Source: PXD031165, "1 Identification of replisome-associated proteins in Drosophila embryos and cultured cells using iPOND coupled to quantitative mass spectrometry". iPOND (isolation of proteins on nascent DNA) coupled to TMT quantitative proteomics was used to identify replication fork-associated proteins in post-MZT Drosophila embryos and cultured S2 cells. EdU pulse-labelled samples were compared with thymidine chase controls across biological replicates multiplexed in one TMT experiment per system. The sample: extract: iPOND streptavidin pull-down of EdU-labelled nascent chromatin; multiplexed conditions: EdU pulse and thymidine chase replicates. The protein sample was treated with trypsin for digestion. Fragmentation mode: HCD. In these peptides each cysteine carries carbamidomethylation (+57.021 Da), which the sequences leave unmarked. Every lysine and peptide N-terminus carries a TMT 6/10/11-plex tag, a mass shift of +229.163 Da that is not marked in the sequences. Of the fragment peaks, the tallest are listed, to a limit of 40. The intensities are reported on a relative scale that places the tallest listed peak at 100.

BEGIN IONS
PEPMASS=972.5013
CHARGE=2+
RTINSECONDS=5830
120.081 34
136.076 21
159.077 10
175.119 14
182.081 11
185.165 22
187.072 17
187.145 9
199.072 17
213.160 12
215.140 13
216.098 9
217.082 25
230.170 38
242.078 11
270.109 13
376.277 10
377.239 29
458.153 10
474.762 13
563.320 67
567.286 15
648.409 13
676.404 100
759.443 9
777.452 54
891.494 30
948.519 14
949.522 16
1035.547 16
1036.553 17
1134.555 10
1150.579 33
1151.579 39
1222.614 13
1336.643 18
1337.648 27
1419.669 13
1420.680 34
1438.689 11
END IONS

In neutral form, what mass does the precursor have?
Result 1942.988 Da; calc: (m/z − 1.00728) × 2.

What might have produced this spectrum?
FWITNGSDADTLIVY
ID confidence: 99%

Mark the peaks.
- imm F, 120.081
- imm Y, 136.076
- int(DA-CO), 159.077
- y1, 182.081
- int(IV-CO), 185.165
- int(DA), 187.072
- int(IT-CO), 187.145
- int(DT-H2O), 199.072
- int(IV), 213.160
- int(IT), 215.140
- int(TN), 216.098
- int(DT), 217.082
- intact tag, 230.170
- b1, 377.239
- b2, 563.320
- a3, 648.409
- b3, 676.404
- b4-H2O, 759.443
- b4, 777.452
- b5, 891.494
- b6, 948.519
- b6 M+1, 949.522
- b7, 1035.547
- b7 M+1, 1036.553
- b8, 1150.579
- b8 M+1, 1151.579
- b10, 1336.643
- b10 M+1, 1337.648
- b11-H2O, 1419.669

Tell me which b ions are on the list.
b1, b2, b3, b4, b5, b6, b7, b8 and b10.

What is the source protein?
Isovaleryl-CoA dehydrogenase, mitochondrial (Ivd, Q9VSL9), residues 191 to 205.

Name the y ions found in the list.
y1.